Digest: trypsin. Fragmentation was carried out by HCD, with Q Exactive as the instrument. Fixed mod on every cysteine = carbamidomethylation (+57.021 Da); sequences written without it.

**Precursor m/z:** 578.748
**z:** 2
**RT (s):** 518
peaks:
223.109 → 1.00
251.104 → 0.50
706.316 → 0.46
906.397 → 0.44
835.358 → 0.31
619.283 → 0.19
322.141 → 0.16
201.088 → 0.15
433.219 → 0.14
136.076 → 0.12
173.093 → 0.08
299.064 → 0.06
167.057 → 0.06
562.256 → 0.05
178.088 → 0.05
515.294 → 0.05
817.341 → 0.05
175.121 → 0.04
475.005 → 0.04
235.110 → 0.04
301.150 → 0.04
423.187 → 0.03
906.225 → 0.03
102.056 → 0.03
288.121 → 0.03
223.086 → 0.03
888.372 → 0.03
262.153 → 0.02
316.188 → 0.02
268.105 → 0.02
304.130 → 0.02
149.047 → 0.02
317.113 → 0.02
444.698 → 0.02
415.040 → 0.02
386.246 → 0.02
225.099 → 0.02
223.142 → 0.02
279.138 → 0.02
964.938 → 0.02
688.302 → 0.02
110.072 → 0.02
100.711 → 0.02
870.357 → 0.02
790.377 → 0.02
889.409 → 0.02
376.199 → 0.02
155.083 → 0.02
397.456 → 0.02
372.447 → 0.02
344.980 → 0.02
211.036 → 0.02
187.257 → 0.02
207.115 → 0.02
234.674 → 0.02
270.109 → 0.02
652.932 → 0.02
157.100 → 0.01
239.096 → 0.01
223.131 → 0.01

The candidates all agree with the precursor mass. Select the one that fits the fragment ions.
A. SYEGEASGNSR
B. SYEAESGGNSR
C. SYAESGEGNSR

C
Matched b and y ions per candidate: 6 for A, 7 for B and 11 for C.

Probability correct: 99%
Explained peaks:
a2+ 223.109
b2+ 251.104
y7+ 706.316
y9+ 906.397
y8+ 835.358
y6+ 619.283
b3+ 322.141
int(AE) 201.088
y4+ 433.219
imm Y 136.076
int(AE-CO) 173.093
y5+ 562.256
y8-H2O+ 817.341
y1+ 175.121
int(YA) 235.110
imm E 102.056
int(AES) 288.121
y2+ 262.153
b3-H2O+ 304.130
y9-H2O++ 444.698
y7-H2O+ 688.302
y3+ 376.199
int(YA-CO) 207.115
int(AES-H2O) 270.109